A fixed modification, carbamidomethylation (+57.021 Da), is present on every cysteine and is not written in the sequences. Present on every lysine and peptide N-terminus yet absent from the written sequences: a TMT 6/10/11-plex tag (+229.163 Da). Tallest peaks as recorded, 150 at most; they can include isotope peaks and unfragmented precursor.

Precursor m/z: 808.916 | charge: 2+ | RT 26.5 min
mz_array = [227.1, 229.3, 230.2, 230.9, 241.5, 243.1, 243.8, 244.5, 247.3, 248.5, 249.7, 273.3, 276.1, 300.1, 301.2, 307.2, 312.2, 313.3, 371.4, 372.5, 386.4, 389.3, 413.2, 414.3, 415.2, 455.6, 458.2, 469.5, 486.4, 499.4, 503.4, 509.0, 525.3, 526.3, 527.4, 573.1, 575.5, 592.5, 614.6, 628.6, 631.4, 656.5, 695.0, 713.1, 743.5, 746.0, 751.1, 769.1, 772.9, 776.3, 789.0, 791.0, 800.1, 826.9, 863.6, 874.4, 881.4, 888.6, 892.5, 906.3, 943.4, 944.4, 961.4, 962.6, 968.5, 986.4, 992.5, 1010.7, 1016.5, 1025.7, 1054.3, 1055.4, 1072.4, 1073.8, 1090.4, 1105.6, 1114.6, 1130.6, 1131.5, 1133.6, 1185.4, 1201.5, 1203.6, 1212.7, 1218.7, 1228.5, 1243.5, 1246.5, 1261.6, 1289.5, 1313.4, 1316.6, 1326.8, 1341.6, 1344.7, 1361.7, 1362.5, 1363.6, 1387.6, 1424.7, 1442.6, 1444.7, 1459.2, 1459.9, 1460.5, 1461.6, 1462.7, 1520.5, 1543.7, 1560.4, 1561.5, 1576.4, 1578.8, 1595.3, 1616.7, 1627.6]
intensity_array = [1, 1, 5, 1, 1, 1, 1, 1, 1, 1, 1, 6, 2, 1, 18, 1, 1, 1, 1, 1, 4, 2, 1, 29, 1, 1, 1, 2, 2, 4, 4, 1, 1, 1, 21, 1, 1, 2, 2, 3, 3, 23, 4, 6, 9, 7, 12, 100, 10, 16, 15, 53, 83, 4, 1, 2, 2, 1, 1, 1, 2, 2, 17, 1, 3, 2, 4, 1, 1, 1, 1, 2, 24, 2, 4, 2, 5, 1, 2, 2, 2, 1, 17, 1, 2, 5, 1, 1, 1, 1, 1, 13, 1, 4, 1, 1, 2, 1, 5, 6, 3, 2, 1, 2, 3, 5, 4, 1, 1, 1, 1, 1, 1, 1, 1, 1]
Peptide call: ALIESY[+79.9663]QNLTR (uncertain) / ALIES[+79.9663]YQNLTR (uncertain)
The peaks do not settle the modification site.
Organism: Homo sapiens
Assigned peaks under the best match: 273.3 -> a(1); 276.1 -> y(2); 301.2 -> b(1); 386.4 -> a(2); 414.3 -> b(2); 415.2 -> b(2) isotope; 499.4 -> a(3); 503.4 -> y(4); 527.4 -> b(3); 631.4 -> y(5); 656.5 -> b(4); 743.5 -> b(5); 800.1 -> prec-H2O++; 874.4 -> y(6); 961.4 -> y(7); 962.6 -> y(7) isotope; 968.5 -> b(6)-H2O; 1072.4 -> y(8)-H2O; 1090.4 -> y(8); 1114.6 -> b(7); 1185.4 -> y(9)-H2O; 1203.6 -> y(9); 1228.5 -> b(8); 1316.6 -> y(10); 1341.6 -> b(9); 1424.7 -> b(10)-H2O; 1442.6 -> b(10)

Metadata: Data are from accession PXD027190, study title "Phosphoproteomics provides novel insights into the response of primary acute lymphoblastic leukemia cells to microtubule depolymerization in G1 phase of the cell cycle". The sample analysed here came from Homo sapiens. Experimental condition: strain: ALL-5 primary acute lymphoblastic leukemia cells; material: cells (G1 phase, elutriated); health: acute lymphoblastic leukemia; medium: Iscove's Modified Dulbecco's Medium with supplements; extract: phosphopeptide enriched (TiO2 and Fe-NTA). Cleaved with trypsin. Note that the instrument was Orbitrap Fusion Lumos. Fragment tolerance: 0.5 m/z.